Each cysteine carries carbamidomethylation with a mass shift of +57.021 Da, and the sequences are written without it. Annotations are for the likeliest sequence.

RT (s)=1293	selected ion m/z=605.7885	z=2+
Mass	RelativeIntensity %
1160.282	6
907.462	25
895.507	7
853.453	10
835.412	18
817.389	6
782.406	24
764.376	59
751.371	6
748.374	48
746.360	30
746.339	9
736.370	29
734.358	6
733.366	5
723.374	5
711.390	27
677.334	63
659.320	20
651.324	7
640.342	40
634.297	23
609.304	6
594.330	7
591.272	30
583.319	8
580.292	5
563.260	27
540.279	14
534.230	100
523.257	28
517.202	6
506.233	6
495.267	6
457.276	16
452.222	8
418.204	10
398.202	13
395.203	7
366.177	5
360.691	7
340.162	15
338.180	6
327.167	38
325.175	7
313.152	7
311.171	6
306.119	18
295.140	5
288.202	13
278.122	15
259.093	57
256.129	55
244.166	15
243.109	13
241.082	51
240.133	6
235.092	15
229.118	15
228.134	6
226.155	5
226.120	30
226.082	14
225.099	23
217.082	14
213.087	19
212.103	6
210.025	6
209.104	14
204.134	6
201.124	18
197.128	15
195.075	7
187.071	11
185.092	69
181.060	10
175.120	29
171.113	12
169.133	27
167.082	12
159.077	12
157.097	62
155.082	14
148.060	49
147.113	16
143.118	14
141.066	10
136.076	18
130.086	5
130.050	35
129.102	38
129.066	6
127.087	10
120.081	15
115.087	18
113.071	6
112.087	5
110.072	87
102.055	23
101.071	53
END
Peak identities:
| m/z | ion |
|---|---|
| 148.060 | y1 |
| 185.092 | b2 |
| 313.152 | b3 |
| 540.279 | b5 |
| 764.376 | b7 |
| 835.412 | b8 |
| 418.204 | b8^2 |
| 130.050 | y1-H2O |
| 259.093 | y2-H2O |
| 167.082 | b2-H2O |
| 295.140 | b3-H2O |
| 523.257 | b5-NH3 |
| 609.304 | b6-H2O |
| 746.360 | b7-H2O |
| 817.389 | b8-H2O |
| 157.097 | a2 |
| 736.370 | a7 |
| 338.180 | internal LSH |
| 340.162 | internal PQN |
| 395.203 | internal SHAV |
| 677.334 | internal PQNLSH |
| 101.071 | Q immonium |
| 102.055 | E immonium |
| 110.072 | H immonium |
Shortlist:
- SPQNLSHAVEE (confidence 0.98)
Mods: none; Chemical formula: C50H79N15O20; Calculated monoisotopic mass: 1209.5626 Da; Precursor error: -0.1 ppm; Matched intensity: 38%; Source protein: Symplekin (Sympk, Q80X82); Organism: Mus musculus; Peptide ends: one end was not made by the enzyme; Order not shown by the fragments: S1-P2, N4-L5, S6-H7, V9-E10

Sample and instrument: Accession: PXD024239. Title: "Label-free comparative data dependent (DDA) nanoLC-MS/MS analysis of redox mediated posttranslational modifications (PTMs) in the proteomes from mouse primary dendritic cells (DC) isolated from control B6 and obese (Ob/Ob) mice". Species sampled: Mus musculus. Protein cleavage by trypsin. The mass spectrometer used for acquisition was Q Exactive HF.